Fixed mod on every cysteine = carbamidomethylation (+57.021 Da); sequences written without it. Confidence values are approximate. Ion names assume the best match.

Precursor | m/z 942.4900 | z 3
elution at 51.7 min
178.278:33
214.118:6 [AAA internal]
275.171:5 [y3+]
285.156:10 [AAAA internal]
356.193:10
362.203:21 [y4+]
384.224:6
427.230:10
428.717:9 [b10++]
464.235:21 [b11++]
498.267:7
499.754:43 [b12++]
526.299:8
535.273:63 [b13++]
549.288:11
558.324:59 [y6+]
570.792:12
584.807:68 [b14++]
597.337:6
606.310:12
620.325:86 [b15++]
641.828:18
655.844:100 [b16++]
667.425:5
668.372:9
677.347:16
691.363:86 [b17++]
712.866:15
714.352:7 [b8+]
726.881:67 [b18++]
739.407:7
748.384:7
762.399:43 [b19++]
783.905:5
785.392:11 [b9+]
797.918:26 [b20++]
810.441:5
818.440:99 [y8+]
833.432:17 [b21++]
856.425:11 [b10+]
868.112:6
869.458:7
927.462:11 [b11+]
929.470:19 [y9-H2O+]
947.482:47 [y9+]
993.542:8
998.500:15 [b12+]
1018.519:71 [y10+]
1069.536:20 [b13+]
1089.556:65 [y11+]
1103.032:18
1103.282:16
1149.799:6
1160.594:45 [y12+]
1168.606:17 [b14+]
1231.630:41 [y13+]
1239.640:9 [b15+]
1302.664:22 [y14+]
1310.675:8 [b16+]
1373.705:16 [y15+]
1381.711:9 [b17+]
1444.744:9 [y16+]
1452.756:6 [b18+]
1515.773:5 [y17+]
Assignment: AGSREAAAAAAAAVAAAAAAAAAAEPYPVSGAK 99%
Modified residues: none
Chemical formula: C121H197N37O41
Mass error: +0.5 ppm
Explained intensity: 83%
Cleavages seen: 21 of 32
Protein match: RNA demethylase ALKBH5 (ALKBH5, Q6P6C2)
Location: 25-57
Observed mass: 2824.448 Da

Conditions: Species in the dataset: Homo sapiens and Mus musculus. Recorded for this sample: genotype: JMJD5 catalytically dead mutant. Proteins were proteolysed with trypsin. Recorded with HCD fragmentation (instrument: Orbitrap Fusion Lumos).